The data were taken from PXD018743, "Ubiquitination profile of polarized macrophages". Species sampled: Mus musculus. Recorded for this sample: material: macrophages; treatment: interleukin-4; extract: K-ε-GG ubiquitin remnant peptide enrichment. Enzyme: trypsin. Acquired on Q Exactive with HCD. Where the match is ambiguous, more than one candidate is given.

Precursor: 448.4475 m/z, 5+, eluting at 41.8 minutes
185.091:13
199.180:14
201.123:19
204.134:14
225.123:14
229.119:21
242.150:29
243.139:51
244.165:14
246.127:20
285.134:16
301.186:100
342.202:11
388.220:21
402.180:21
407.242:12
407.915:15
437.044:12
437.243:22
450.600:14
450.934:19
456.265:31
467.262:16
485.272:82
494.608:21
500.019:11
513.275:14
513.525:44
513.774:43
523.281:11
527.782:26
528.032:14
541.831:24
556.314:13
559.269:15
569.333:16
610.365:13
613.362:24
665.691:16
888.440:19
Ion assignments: 185.09 = int PS | 201.12 = int DI-CO | 204.13 = y2 | 225.12 = b2-NH3 | 229.12 = int DI | 242.15 = b2 | 243.14 = y5++ | 285.13 = int FH | 301.19 = y3 | 342.20 = int DIL | 388.22 = y4 | 402.18 = b3 | 407.24 = y11+++ | 456.27 = y12+++ | 467.26 = y5-H2O | 485.27 = y5 | 494.61 = y13+++ | 541.83 = y10++ | 610.37 = y11++ | 613.36 = y6
Peptide: LQC[Carbamidomethyl]LK[GG]DFHKDILKPSPGK 95% or LQC[Carbamidomethyl]LKDFHK[GG]DILKPSPGK 5%
The doubt is over which residue is modified.
Modifications: carbamidomethylation on C3 and a diglycine remnant of ubiquitin on K5
Calculated mass: 2237.1991 Da
Precursor error: +0.9 ppm
Intensity explained: 60%
Bonds covered: 11 of 17
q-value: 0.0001
From protein: Sodium- and chloride-dependent taurine transporter (Slc6a6, O35316)
Taxon: Mus musculus
Precursor neutral mass: 2237.201 Da